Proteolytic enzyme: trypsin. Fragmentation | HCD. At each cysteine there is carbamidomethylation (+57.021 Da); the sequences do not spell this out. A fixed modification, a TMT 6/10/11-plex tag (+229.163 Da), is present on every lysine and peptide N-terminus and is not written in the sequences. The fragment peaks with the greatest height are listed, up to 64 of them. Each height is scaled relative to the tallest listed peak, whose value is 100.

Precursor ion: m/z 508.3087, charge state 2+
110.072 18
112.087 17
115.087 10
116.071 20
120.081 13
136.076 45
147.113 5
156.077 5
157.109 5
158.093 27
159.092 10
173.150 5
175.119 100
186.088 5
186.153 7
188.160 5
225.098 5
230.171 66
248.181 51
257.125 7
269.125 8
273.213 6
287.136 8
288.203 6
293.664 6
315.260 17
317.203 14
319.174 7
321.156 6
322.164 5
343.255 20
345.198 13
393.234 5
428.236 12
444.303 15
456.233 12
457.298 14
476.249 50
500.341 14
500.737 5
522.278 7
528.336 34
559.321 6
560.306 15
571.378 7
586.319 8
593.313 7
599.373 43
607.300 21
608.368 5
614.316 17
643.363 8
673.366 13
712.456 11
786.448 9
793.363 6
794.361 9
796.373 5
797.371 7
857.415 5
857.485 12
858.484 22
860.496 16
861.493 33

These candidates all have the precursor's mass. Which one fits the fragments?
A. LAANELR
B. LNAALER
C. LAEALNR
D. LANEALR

It's B: LNAALER. Looking at matched b and y ions, we get 5 for A, 8 for B, 3 for C and 5 for D.

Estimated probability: 0.99
Peak assignments: 112.087 imm. R-NH3, 157.109 y_1-H2O, 158.093 y_1-NH3, 175.119 y_1, 230.171 intact tag, 257.125 internal-NAA, 287.136 y_2-NH3, 315.260 a_1, 343.255 b_1, 457.298 b_2, 500.341 a_3, 528.336 b_3, 559.321 y_5, 571.378 a_4, 599.373 b_4, 673.366 y_6, 712.456 b_5